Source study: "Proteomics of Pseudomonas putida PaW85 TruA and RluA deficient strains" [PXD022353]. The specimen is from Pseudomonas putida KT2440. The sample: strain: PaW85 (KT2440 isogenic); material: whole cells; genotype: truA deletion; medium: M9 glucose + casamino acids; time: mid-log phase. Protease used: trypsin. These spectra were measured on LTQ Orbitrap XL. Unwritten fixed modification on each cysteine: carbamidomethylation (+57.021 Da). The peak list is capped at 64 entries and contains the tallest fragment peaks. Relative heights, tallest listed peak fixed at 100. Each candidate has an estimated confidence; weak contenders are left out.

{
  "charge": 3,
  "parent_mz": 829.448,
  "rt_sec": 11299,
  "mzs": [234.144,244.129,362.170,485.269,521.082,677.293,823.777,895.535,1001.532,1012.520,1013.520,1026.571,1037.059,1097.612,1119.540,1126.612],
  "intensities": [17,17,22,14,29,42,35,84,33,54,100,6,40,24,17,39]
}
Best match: GIDKATAAVVAELKNLSKPCADSK
Confidence in the match: 0.90
Modifications: only the fixed ones; Chemical formula: C106H184N30O36S; Calculated mass: 2485.3210 Da; Explained intensity: 44%; From protein: Chaperonin GroEL (groEL, Q88N55); Location: 119-142; Protein's organism: Pseudomonas putida; Precursor neutral mass: 2485.322 Da
Explained peaks:
  234.144 y2
  244.129 int. DK
  485.269 b5
  677.293 y6
  823.777 precursor-NH3+++
  1001.532 y19++
  1037.059 y20++
  1119.540 y10
  1126.612 b12